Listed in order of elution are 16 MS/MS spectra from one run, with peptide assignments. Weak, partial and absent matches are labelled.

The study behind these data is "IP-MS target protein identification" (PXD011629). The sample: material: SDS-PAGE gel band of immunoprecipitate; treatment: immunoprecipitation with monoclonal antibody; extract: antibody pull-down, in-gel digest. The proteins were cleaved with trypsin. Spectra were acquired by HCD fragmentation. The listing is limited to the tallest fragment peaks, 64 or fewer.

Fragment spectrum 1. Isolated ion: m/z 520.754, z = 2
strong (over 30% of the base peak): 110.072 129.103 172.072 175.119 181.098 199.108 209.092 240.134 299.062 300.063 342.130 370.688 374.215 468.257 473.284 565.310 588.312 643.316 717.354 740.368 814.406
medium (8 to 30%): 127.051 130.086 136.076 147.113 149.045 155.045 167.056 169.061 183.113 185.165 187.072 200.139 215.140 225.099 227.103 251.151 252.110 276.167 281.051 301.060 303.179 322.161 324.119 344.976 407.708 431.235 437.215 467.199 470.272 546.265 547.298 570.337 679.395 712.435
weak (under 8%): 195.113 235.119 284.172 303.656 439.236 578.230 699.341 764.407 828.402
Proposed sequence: EPPEDVAQR - 99%
Modifications: none
Bonds covered: 7 of 8
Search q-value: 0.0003
Protein: tRNA (guanine(26)-N(2))-dimethyltransferase (TRMT1, Q9NXH9)
Residues: 589-597
What each peak is: {"175.12": "y1", "199.11": "a2", "209.09": "b2-H2O", "227.10": "b2", "303.18": "y2", "324.12": "PED-H2O internal", "342.13": "PED internal", "374.22": "y3", "407.71": "y7 2+", "473.28": "y4", "588.31": "y5", "699.34": "y6-H2O", "717.35": "y6", "814.41": "y7"}

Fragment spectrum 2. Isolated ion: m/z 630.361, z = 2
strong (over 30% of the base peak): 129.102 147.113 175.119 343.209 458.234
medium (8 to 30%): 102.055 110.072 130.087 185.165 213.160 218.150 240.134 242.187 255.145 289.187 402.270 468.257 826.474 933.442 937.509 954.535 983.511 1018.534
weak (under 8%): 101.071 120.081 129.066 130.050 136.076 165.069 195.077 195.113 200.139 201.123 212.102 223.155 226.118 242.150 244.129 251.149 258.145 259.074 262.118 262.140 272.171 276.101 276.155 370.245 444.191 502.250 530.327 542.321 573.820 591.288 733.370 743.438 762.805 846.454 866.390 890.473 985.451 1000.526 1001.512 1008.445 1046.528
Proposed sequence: LKQM(+15.99)NVQLAAK - 99%
Modifications: oxidation on M4
Bonds covered: 9 of 10
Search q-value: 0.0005
Protein: Voltage-gated hydrogen channel 1 (HVCN1, Q96D96)
Residues: 231-241
What each peak is: {"101.07": "immonium Q", "129.10": "y1-H2O", "130.09": "y1-NH3", "147.11": "y1", "200.14": "y2-H2O", "201.12": "y2-NH3", "218.15": "y2", "242.19": "b2", "289.19": "y3", "370.25": "b3", "402.27": "y4", "530.33": "y5", "573.82": "y10 2+", "743.44": "y7", "826.47": "y8-CH4SO", "890.47": "y8", "954.54": "y9-CH4SO", "1001.51": "y9-NH3", "1018.53": "y9"}

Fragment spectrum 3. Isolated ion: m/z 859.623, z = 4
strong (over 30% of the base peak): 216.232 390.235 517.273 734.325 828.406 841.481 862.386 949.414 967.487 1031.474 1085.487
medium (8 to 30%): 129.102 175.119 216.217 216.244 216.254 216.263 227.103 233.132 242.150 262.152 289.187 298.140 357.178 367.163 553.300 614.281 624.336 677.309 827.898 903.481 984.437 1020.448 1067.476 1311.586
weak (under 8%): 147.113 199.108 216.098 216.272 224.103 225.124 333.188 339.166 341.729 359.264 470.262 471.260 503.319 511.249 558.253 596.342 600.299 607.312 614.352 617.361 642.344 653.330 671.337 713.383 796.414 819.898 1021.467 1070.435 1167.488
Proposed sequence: LQGTSSHSADTPEASLDSGEGPSGM(+15.99)ASQGC(+57.02)PSASR - 90%
Modifications: oxidation on M25 and carbamidomethylation on C30
Bonds covered: 14 of 34
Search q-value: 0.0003
Protein: Death domain-associated protein 6 (DAXX, Q9UER7)
Residues: 398-432
What each peak is: {"175.12": "y1", "199.11": "TP internal", "216.10": "SQ internal", "225.12": "b2-NH3", "227.10": "PE internal", "242.15": "b2", "262.15": "y2", "298.14": "PEA internal", "333.19": "y3", "517.27": "y5", "677.31": "y6", "734.33": "y7", "862.39": "y8", "949.41": "y9", "984.44": "b10", "1020.45": "y10", "1067.48": "b11-H2O", "1085.49": "b11", "1167.49": "y11", "1311.59": "b13"}

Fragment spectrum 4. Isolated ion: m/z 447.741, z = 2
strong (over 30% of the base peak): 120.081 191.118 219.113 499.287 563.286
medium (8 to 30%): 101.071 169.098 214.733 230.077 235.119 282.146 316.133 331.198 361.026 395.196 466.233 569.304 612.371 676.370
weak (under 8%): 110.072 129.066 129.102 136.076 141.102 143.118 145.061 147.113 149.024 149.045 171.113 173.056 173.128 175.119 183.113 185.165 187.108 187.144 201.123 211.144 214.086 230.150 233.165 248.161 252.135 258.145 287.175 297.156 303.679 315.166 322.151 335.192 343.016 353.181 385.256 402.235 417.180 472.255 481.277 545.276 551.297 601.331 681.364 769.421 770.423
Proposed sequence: AFLPAM(+15.99)TK - 99%
Modifications: oxidation on M6
Bonds covered: 6 of 7
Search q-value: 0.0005
Protein: Estradiol 17-beta-dehydrogenase 11 (HSD17B11, Q8NBQ5)
Residues: 154-161
What each peak is: {"120.08": "immonium F", "129.10": "y1-H2O", "141.10": "PA-CO internal", "147.11": "y1", "169.10": "PA internal", "191.12": "a2", "211.14": "LP internal", "219.11": "b2", "230.15": "y2-H2O", "248.16": "y2", "282.15": "y5 2+", "316.13": "PAM(+15.99) internal", "331.20": "y3-CH4SO", "395.20": "y3", "402.24": "y4-CH4SO", "417.18": "PAM(+15.99)T internal", "466.23": "y4", "499.29": "y5-CH4SO", "545.28": "y5-H2O", "563.29": "y5", "612.37": "y6-CH4SO", "676.37": "y6"}
Another precursor seems to contribute: GAVDGGLSIPHSTK/3 at m/z 446.91, with b2 129.07, y3 335.19, y4 472.26, y5 569.30, y7 769.42

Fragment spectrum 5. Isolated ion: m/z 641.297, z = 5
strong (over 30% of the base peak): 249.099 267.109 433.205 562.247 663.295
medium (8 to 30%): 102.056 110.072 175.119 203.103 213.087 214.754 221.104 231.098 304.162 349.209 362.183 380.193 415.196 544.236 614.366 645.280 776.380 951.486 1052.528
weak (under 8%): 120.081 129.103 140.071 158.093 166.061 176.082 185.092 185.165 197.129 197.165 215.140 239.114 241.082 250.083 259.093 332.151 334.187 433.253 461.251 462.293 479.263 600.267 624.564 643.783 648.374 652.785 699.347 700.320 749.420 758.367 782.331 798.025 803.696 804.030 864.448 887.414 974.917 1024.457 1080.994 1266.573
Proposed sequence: EHIVGYHEHDSLLDHKEEEELTEEER - 90%
Modifications: none
Bonds covered: 11 of 25
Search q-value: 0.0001
Protein: Transcriptional regulator ATRX (ATRX, P46100)
Residues: 2246-2271
What each peak is: {"102.06": "a1", "110.07": "immonium H", "158.09": "y1-NH3", "175.12": "y1", "197.13": "LT-H2O internal", "203.10": "TE-CO internal", "213.09": "TE-H2O internal", "215.14": "LT internal", "231.10": "TE internal", "239.11": "a2", "241.08": "EE-H2O internal", "249.10": "b2-H2O", "259.09": "EE internal", "267.11": "b2", "304.16": "y2", "332.15": "y5 2+", "362.18": "b3-H2O", "380.19": "b3", "415.20": "y3-H2O", "433.21": "y3", "461.25": "b4-H2O", "479.26": "b4", "544.24": "y4-H2O", "562.25": "y4", "600.27": "b10-H2O 2+", "643.78": "b11-H2O 2+", "645.28": "y5-H2O", "652.79": "b11 2+", "663.30": "y5", "699.35": "b6", "700.32": "b12-H2O 2+", "758.37": "y6-H2O", "776.38": "y6", "887.41": "y7-H2O"}

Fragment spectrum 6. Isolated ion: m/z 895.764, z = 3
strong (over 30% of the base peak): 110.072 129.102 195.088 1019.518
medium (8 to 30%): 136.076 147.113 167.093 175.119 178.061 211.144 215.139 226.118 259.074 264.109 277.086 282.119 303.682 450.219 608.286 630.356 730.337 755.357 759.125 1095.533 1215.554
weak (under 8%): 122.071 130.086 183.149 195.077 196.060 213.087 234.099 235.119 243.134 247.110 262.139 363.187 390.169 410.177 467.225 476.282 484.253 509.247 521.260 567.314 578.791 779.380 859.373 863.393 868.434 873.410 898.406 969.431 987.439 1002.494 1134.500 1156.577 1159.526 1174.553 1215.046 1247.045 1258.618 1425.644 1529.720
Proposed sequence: EM(+15.99)ITM(+15.99)LHYDLLHHPYEPSGNKK - 90%
Modifications: oxidation on M2 and oxidation on M5
Bonds covered: 6 of 21
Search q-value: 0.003
Protein: Cell division cycle 5-like protein (CDC5L, Q99459)
Residues: 578-599
What each peak is: {"110.07": "immonium H", "129.10": "y1-H2O", "130.09": "y1-NH3", "136.08": "immonium Y", "147.11": "y1", "213.09": "b2-CH4SO", "259.07": "b2-H2O", "277.09": "b2", "390.17": "b3", "484.25": "PSGNK internal", "578.79": "y10 2+", "630.36": "y6", "873.41": "b14-H2O 2+", "1002.49": "y9-NH3", "1019.52": "y9", "1156.58": "y10", "1529.72": "b12"}
Another precursor seems to contribute: GHSGAVM(+15.99)ELHYNTDGSM(+15.99)LFSASTDK/3 at m/z 896.39, with b2 195.09, y2 262.14, b3 282.12, y3 363.19, b5 410.18, y4 450.22, b6 509.25, y5 521.26, y6 608.29, y7 755.36, b9 898.41, y11 1159.53

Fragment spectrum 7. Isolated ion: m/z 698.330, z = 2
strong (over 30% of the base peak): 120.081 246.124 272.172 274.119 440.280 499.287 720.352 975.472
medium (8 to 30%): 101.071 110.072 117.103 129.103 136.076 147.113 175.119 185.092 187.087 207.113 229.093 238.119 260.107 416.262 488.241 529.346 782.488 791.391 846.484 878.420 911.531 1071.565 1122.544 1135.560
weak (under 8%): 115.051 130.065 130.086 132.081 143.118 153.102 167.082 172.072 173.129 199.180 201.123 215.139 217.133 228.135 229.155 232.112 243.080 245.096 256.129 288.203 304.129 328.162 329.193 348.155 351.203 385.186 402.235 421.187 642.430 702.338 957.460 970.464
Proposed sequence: SWFPSAPGSASSSK - 90%
Modifications: none
Bonds covered: 6 of 13
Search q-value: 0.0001
Protein: Probable splicing factor YJU2B (YJU2B, P13994)
Residues: 254-267
What each peak is: {"120.08": "immonium F", "129.10": "y1-H2O", "130.09": "y1-NH3", "147.11": "y1", "167.08": "PS-H2O internal", "185.09": "PS internal", "238.12": "PSA-H2O internal", "246.12": "a2", "256.13": "PSA internal", "274.12": "b2", "421.19": "b3", "488.24": "y11 2+", "702.34": "y8-H2O", "720.35": "y8", "791.39": "y9", "878.42": "y10", "957.46": "y11-H2O", "975.47": "y11", "1122.54": "y12"}

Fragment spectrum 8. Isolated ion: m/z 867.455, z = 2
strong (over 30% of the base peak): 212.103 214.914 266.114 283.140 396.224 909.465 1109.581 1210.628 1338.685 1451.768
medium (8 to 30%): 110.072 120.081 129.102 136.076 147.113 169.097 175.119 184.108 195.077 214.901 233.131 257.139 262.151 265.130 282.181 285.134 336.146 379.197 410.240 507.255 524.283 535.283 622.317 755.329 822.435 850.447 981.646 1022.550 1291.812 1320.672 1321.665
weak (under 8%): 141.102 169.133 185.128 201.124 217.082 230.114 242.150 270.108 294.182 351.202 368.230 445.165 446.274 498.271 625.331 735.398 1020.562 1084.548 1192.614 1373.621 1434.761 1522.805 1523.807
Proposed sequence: NPALQTSLSSLSSSVSR - 99%
Modifications: none
Bonds covered: 13 of 16
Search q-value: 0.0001
Protein: Palmitoyltransferase ZDHHC8 (ZDHHC8, Q9ULC8)
Residues: 621-637
What each peak is: {"141.10": "PA-CO internal", "169.10": "PA internal", "175.12": "y1", "184.11": "a2", "185.13": "AL internal", "195.08": "b2-NH3", "201.12": "SL internal", "212.10": "b2", "230.11": "QT internal", "242.15": "LQ internal", "262.15": "y2", "265.13": "b3-H2O", "266.11": "b3-NH3", "282.18": "PAL internal", "283.14": "b3", "368.23": "a4", "379.20": "b4-NH3", "396.22": "b4", "410.24": "PALQ internal", "507.26": "b5-NH3", "524.28": "b5", "535.28": "y5", "622.32": "y6", "625.33": "b6", "735.40": "y7", "822.44": "y8", "909.47": "y9", "1022.55": "y10", "1109.58": "y11", "1192.61": "y12-H2O", "1210.63": "y12", "1320.67": "y13-H2O", "1321.67": "y13-NH3", "1338.69": "y13", "1451.77": "y14", "1522.81": "y15", "1523.81": "y15 isotope"}

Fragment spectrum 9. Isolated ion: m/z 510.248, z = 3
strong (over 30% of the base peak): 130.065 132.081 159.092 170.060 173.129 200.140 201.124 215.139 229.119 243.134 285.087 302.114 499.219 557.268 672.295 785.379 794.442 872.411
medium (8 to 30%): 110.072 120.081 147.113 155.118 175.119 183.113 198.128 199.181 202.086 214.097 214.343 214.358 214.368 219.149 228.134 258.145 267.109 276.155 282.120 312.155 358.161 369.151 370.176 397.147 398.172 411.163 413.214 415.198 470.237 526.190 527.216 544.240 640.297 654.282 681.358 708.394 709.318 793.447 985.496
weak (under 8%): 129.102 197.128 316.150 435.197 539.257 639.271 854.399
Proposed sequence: WDLEISLDSGHEK - 99%
Modifications: none
Bonds covered: 11 of 12
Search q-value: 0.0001
Protein: High affinity immunoglobulin gamma Fc receptor I (FCGR1A, P12314)
Residues: 323-335
What each peak is: {"110.07": "immonium H", "129.10": "y1-H2O", "147.11": "y1", "159.09": "immonium W", "258.15": "y2-H2O", "276.16": "y2", "282.12": "SGH internal", "302.11": "b2", "316.15": "SLD internal", "358.16": "DLE internal", "397.15": "DSGH internal", "411.16": "SGHE internal", "413.21": "y3", "415.20": "b3", "470.24": "y4", "539.26": "y5-H2O", "544.24": "b4", "557.27": "y5", "654.28": "y6-H2O", "672.30": "y6", "785.38": "y7", "854.40": "y8-H2O", "872.41": "y8", "985.50": "y9"}

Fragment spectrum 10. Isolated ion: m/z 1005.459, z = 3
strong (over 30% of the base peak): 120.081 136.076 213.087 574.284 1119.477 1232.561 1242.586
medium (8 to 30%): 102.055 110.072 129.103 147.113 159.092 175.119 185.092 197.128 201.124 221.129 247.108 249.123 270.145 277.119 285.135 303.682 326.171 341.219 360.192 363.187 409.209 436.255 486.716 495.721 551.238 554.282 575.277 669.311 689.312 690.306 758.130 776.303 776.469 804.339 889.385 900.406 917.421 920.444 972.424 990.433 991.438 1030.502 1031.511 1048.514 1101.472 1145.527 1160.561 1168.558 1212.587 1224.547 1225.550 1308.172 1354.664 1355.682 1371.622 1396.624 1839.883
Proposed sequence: HFTM(+15.99)NELTELYTFEPDLLDDPNSEK - 99%
Modifications: oxidation on M4
Bonds covered: 16 of 24
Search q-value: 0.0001
Protein: Transcriptional regulator ATRX (ATRX, P46100)
Residues: 2198-2222
What each peak is: {"102.06": "immonium E", "110.07": "immonium H", "120.08": "immonium F", "129.10": "y1-H2O", "136.08": "immonium Y", "147.11": "y1", "185.09": "PD-CO internal", "213.09": "PD internal", "221.13": "FT-CO internal", "249.12": "FT internal", "277.12": "FE internal", "285.14": "b2", "326.17": "PDL internal", "363.19": "y3", "486.72": "b8-H2O 2+", "495.72": "b8 2+", "551.24": "b9-H2O 2+", "554.28": "PDLLD internal", "574.28": "y5", "669.31": "PDLLDD internal", "689.31": "y6", "776.30": "b6", "804.34": "y7", "889.39": "b7", "917.42": "y8", "972.42": "b8-H2O", "990.43": "b8", "991.44": "b8 isotope", "1030.50": "y9", "1031.51": "y9 isotope", "1101.47": "b9-H2O", "1119.48": "b9", "1145.53": "y10", "1168.56": "b10-CH4SO", "1225.55": "y11-NH3", "1232.56": "b10", "1242.59": "y11", "1371.62": "y12"}

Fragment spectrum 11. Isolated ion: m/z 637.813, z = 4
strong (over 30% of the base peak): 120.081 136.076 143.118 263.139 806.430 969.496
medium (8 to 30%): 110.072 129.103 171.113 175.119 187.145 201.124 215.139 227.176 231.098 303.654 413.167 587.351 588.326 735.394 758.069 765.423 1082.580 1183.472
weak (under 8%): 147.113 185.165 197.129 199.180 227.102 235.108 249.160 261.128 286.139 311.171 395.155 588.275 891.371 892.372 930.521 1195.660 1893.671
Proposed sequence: AVDLM(+15.99)THNYYELLYAFHIYR - 90%
Modifications: oxidation on M5
Bonds covered: 9 of 19
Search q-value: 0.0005
Protein: Nuclear pore complex protein Nup160 (NUP160, Q12769)
Residues: 1072-1091
What each peak is: {"110.07": "immonium H", "120.08": "immonium F", "136.08": "immonium Y", "143.12": "a2", "171.11": "b2", "175.12": "y1", "199.18": "LL-CO internal", "227.18": "LL internal", "235.11": "YA internal", "261.13": "LM(+15.99) internal", "286.14": "b3", "588.33": "y4", "735.39": "y5", "806.43": "y6", "969.50": "y7", "1082.58": "y8", "1195.66": "y9"}

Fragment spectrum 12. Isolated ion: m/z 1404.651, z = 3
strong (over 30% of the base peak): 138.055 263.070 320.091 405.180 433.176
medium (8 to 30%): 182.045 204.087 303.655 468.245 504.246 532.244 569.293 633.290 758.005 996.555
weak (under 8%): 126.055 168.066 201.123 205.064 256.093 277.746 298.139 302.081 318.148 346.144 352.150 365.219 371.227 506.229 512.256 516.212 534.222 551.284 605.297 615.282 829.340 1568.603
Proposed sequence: DM(+15.99)GLVTPEAASLGTVIKPLVEYDDISSDSDTFSDDM(+15.99)AFK - 60%; another sequence or form - 40%
What each peak is: {"201.12": "VT internal", "205.06": "M(+15.99)G internal", "256.09": "b3-CH4SO", "263.07": "b2", "298.14": "PEA internal", "302.08": "b3-H2O", "318.15": "M(+15.99)GL internal", "320.09": "b3", "365.22": "y3", "371.23": "GLVT internal", "405.18": "a4", "433.18": "b4", "468.25": "b5-CH4SO", "504.25": "a5", "512.26": "y4", "532.24": "b5", "569.29": "b6-CH4SO", "605.30": "a6", "615.28": "b6-H2O", "633.29": "b6", "829.34": "y7", "1568.60": "y14"}

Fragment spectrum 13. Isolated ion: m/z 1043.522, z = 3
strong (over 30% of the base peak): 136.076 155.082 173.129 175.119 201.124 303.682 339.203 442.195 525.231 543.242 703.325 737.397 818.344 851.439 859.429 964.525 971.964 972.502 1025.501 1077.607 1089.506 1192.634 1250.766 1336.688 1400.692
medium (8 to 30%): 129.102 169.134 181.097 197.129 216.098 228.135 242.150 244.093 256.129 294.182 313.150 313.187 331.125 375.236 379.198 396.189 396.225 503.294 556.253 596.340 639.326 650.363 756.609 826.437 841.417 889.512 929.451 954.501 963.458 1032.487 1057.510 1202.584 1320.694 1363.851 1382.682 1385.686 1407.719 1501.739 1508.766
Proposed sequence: QALTASFASLPVPGTGETPTLGTLDFYM(+15.99)AR - 90%
Modifications: oxidation on M28
Bonds covered: 11 of 29
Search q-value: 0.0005
Protein: SWI/SNF-related matrix-associated actin-dependent regulator of chromatin subfamily E member 1-related (HMG20B, Q9P0W2)
Residues: 257-286
What each peak is: {"136.08": "immonium Y", "175.12": "y1", "216.10": "GTG internal", "256.13": "PGT internal", "294.18": "PVP internal", "313.15": "PGTG internal", "313.19": "b3", "396.23": "b4-H2O", "442.20": "PGTGE internal", "543.24": "PGTGET internal", "556.25": "y4", "639.33": "y5-CH4SO", "703.33": "y5", "818.34": "y6", "859.43": "b9-H2O", "963.46": "y18-NH3 2+", "971.96": "y18 2+", "1025.50": "y9-CH4SO", "1032.49": "y8", "1089.51": "y9", "1202.58": "y10", "1336.69": "y12-CH4SO", "1382.68": "y12-H2O", "1400.69": "y12", "1501.74": "y13"}
Another precursor seems to contribute: YYHGPTPIQSLQYATSQDIINSFQSIR/3 at m/z 1043.19, with y3 375.24, y4 503.29, y5 650.36, y6 737.40, y7 851.44, b8 929.45, y8 964.53, b9 1057.51, y9 1077.61, y10 1192.63, y11 1320.69, b12 1385.69, y12 1407.72, y13 1508.77

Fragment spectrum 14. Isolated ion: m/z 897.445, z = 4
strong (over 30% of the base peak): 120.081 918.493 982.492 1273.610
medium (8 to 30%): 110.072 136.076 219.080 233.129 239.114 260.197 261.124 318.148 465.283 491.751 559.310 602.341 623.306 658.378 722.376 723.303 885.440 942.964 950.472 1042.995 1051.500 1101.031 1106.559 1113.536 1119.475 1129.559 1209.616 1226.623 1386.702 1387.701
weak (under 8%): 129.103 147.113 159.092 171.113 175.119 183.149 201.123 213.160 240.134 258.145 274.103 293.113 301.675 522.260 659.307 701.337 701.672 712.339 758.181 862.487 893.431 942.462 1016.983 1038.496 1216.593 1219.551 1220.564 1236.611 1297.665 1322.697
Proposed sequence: HTLLHFLEDEKYEEVM(+15.99)AVLGSFPYVTM(+15.99)DIK - 99%
Modifications: oxidation on M16 and oxidation on M27
Bonds covered: 18 of 29
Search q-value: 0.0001
Protein: Translocation protein SEC63 homolog (SEC63, Q9UGP8)
Residues: 421-450
What each peak is: {"110.07": "immonium H", "120.08": "immonium F", "129.10": "y1-H2O", "136.08": "immonium Y", "147.11": "y1", "171.11": "AV internal", "201.12": "VT internal", "213.16": "VL internal", "219.08": "M(+15.99)A internal", "233.13": "PY-CO internal", "239.11": "b2", "240.13": "EK-H2O internal", "258.15": "EK internal", "260.20": "y2", "261.12": "PY internal", "293.11": "YE internal", "301.68": "b5 2+", "318.15": "VM(+15.99)A internal", "465.28": "b4", "491.75": "y8 2+", "522.26": "y4", "559.31": "y5-CH4SO", "602.34": "b5", "623.31": "y5", "658.38": "y6-CH4SO", "701.34": "b17 3+", "701.67": "b17 3+ isotope", "722.38": "y6", "723.30": "PYVTM(+15.99)D internal", "862.49": "b7", "885.44": "y7", "918.49": "y8-CH4SO", "942.46": "b15 2+", "942.96": "b15 2+ isotope", "982.49": "y8", "1043.00": "b17-NH3 2+", "1051.50": "b17 2+", "1101.03": "b18 2+", "1106.56": "b9", "1129.56": "y9", "1209.62": "y11-CH4SO", "1216.59": "y10", "1273.61": "y11", "1322.70": "y12-CH4SO", "1386.70": "y12", "1387.70": "y12 isotope"}

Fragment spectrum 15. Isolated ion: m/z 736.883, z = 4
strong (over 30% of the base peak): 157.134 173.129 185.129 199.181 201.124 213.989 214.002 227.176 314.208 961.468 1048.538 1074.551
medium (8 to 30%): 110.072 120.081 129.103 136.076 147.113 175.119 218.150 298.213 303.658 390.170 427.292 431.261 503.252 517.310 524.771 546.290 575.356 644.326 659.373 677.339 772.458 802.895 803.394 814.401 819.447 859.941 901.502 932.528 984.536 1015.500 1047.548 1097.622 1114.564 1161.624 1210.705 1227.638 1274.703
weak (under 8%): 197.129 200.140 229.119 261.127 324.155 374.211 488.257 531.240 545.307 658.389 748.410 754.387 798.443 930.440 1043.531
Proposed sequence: LALSEEDKEVIIDSTNIIFHC(+57.02)AATVR - 90%
Modifications: carbamidomethylation on C21
Bonds covered: 12 of 25
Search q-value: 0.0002
Protein: Fatty acyl-CoA reductase 1 (FAR1, Q8WVX9)
Residues: 91-116
What each peak is: {"110.07": "immonium H", "120.08": "immonium F", "157.13": "a2", "175.12": "y1", "185.13": "b2", "298.21": "b3", "517.31": "y5", "677.34": "y6", "802.90": "y14 2+", "803.39": "y14 2+ isotope", "814.40": "y7", "961.47": "y8", "1015.50": "b9", "1074.55": "y9", "1114.56": "b10", "1227.64": "b11"}

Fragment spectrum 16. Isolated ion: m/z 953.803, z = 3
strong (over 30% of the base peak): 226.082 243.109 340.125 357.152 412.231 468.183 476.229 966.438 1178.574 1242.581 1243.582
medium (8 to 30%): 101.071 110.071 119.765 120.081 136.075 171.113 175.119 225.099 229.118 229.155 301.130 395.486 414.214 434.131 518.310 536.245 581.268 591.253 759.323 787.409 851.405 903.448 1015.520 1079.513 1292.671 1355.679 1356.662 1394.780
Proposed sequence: QNNQIWNIVQEHLYIDIFDGM(+15.99)PR - 90%
Modifications: oxidation on M21
Bonds covered: 10 of 22
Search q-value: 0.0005
Protein: Transcription initiation factor TFIID subunit 5 (TAF5, Q15542)
Residues: 325-347
What each peak is: {"101.07": "a1", "110.07": "immonium H", "120.08": "immonium F", "136.08": "immonium Y", "175.12": "y1", "225.10": "b2-H2O", "226.08": "b2-NH3", "229.12": "ID internal", "243.11": "b2", "301.13": "WN internal", "340.13": "b3-NH3", "357.15": "b3", "412.23": "y4-CH4SO", "414.21": "IWN internal", "468.18": "b4-NH3", "476.23": "y4", "581.27": "b5-NH3", "591.25": "y5", "787.41": "y7-CH4SO", "851.41": "y7", "966.44": "y8", "1015.52": "y9-CH4SO", "1079.51": "y9", "1242.58": "y10", "1355.68": "y11"}